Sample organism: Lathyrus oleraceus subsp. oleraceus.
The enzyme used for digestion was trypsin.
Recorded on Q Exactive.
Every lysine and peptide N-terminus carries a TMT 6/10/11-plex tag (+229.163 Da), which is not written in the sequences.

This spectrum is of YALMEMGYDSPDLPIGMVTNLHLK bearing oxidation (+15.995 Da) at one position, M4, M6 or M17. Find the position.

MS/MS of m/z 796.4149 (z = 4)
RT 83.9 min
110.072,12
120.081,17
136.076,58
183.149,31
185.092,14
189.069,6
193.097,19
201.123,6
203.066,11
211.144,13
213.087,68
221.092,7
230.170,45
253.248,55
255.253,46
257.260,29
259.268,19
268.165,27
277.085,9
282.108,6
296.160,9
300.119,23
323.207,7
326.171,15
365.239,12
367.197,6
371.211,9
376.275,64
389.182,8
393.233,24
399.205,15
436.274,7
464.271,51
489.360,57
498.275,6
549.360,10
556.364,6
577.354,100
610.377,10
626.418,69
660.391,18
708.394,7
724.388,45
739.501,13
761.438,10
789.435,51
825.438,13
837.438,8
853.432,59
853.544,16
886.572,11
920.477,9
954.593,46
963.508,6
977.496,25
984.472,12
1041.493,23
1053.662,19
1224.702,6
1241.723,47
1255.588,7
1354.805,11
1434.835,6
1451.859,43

The assignment to M4 agrees with b4 at 724.388 and b5 at 853.432, while the assignment to M6 does not. The evidence from b4 at 724.388, b5 at 853.432 and y9 at 1241.723 fits M4 and not M17. With the modification at M4, the peptide reads YALM[Oxidation]EMGYDSPDLPIGMVTNLHLK.

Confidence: 98%
Fragment ions: {"immonium H": 110.072, "immonium Y": 136.076, "internal LP-CO": 183.149, "internal SP": 185.092, "internal MG": 189.069, "internal GY-CO": 193.097, "internal VT": 201.123, "internal DS": 203.066, "internal LP": 211.144, "internal PD": 213.087, "internal GY": 221.092, "whole tag": 230.170, "internal PIG": 268.165, "internal M[Oxidation]E": 277.085, "internal DSP-H2O": 282.108, "internal DSP": 300.119, "internal PDL": 326.171, "a1": 365.239, "y1": 376.275, "internal GMVT": 389.182, "b1": 393.233, "internal PIGM": 399.205, "a2": 436.274, "b2": 464.271, "y2": 489.360, "internal PIGMV": 498.275, "a3": 549.360, "b3": 577.354, "y3": 626.418, "b4-CH4SO": 660.391, "b4": 724.388, "y4": 739.501, "b5-CH4SO": 789.435, "a5": 825.438, "b5": 853.432, "y5": 853.544, "b6-CH4SO": 920.477, "y6": 954.593, "b7-CH4SO": 977.496, "b6": 984.472, "b7": 1041.493, "y7": 1053.662, "y9-NH3": 1224.702, "y9": 1241.723, "b9-CH4SO": 1255.588, "y10": 1354.805, "y11-NH3": 1434.835, "y11": 1451.859}